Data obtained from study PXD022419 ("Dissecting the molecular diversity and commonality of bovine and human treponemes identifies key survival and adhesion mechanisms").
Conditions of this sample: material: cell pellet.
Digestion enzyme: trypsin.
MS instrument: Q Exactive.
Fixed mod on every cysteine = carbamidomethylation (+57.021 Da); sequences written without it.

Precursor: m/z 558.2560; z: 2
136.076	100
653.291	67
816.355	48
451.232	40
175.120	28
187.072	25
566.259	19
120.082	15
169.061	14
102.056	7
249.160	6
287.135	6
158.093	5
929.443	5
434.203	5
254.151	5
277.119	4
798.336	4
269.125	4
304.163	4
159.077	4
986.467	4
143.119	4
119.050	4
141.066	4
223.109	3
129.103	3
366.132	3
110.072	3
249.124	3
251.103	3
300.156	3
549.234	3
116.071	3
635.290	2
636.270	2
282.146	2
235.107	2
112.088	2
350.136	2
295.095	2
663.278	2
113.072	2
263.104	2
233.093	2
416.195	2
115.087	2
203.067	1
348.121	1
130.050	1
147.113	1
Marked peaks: 175.12 = y1; 304.16 = y2; 451.23 = y3; 566.26 = y4; 653.29 = y5; 816.36 = y6; 929.44 = y7; 986.47 = y8; 187.07 = b2; 300.16 = b3; 158.09 = y1-NH3; 287.14 = y2-NH3; 434.20 = y3-NH3; 549.23 = y4-NH3; 636.27 = y5-NH3; 169.06 = b2-H2O; 282.15 = b3-H2O; 102.06 = a1; 159.08 = a2; 203.07 = int SD; 223.11 = int YS-CO; 233.09 = int YS-H2O; 235.11 = int DF-CO; 249.12 = int FE-CO; 251.10 = int YS; 263.10 = int DF; 277.12 = int FE; 348.12 = int YSD-H2O; 350.14 = int SDF; 366.13 = int YSD; 112.09 = imm. R-NH3; 120.08 = imm. F; 136.08 = imm. Y
Assignment: EGLYSDFER
Match probability: 99%
Chemical formula: C49H70N12O18
Precursor error: +3.9 ppm
Matched intensity: 89%
Source protein: Chaperone protein HtpG (htpG, A0AAE6M825)
Residues: 396-404
Measured neutral mass: 1114.497 Da